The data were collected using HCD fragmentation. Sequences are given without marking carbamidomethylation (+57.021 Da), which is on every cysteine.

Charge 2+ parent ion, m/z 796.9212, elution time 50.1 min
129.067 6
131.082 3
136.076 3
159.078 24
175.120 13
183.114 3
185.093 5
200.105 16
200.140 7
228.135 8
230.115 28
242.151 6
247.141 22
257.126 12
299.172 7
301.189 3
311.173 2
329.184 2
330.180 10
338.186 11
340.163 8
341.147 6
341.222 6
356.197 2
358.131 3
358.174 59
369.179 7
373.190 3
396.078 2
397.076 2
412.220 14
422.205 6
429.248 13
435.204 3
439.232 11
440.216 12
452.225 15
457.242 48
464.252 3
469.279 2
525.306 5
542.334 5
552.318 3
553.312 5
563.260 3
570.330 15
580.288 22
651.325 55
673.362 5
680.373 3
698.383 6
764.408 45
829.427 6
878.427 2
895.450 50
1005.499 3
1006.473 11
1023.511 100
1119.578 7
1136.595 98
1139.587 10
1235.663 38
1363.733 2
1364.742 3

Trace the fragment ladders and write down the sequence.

The precursor at m/z 796.9212 with charge 2+ has a neutral mass of 1591.828 Da.

y ladder (C-terminus first), start = water + proton (19.018):
y1 175.120: +156.102 = R
y2 338.186: +163.066 = Y
y3 452.225: +114.039 = N
y4 580.288: +128.063 = Q
y5 651.325: +71.037 = A
y6 764.408: +113.083 = L/I
y7 895.450: +131.042 = M
y8 1023.511: +128.061 = Q
y9 1136.595: +113.084 = L/I
y10 1235.663: +99.068 = V
y11 1363.733: +128.070 = Q
Final y -> MH+: 229.10 = a gap that could be Q + T

b series (read from the N-terminus; start 1.007, a proton):
b2 159.078: +158.071 = a gap that could be A + S, or G + T
b3 230.115: +71.037 = A
b4 358.174: +128.059 = Q
b5 457.242: +99.068 = V
b6 570.330: +113.088 = L/I
b7 698.383: +128.053 = Q
b8 829.427: +131.044 = M

Result: [158.071 Da]AQVLQMLAQNYR, incomplete where a mass is shown. Each L may be isoleucine.

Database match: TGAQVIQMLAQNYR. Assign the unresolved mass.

158.071: TG, 158.069 by calculation
Whole peptide: calculated 1591.814 Da, measured 1591.828.

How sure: 99%
Fragment ions: y(8) = 1023.511, y(9) = 1136.595, b(4) = 358.174, y(5) = 651.325, y(7) = 895.450, b(5) = 457.242, y(6) = 764.408, y(10) = 1235.663, b(3) = 230.115, b(2) = 159.078, y(4) = 580.288, internal-AQ = 200.105, y(3) = 452.225, b(6) = 570.330, y(1) = 175.120, a(5) = 429.248, b(5)-NH3 = 440.216, internal-GAQ = 257.126, y(2) = 338.186, b(5)-H2O = 439.232, a(4) = 330.180, b(4)-H2O = 340.163, internal-QV = 228.135, internal-AQV = 299.172, y(9)-NH3 = 1119.578, internal-QV-CO = 200.140, internal-IQ = 242.151, internal-GA = 129.067, internal-QVI = 341.222, b(8) = 829.427, b(4)-NH3 = 341.147, b(7) = 698.383, a(6) = 542.334, b(6)-H2O = 552.318, a(2) = 131.082, internal-IQM = 373.190, imm(Y) = 136.076, y(3)-NH3 = 435.204, b(7)-H2O = 680.373, y(11) 13C = 1364.742, y(4)-NH3 = 563.260, y(11) = 1363.733, internal-GAQV = 356.197, internal-QVIQ = 469.279, y(7)-NH3 = 878.427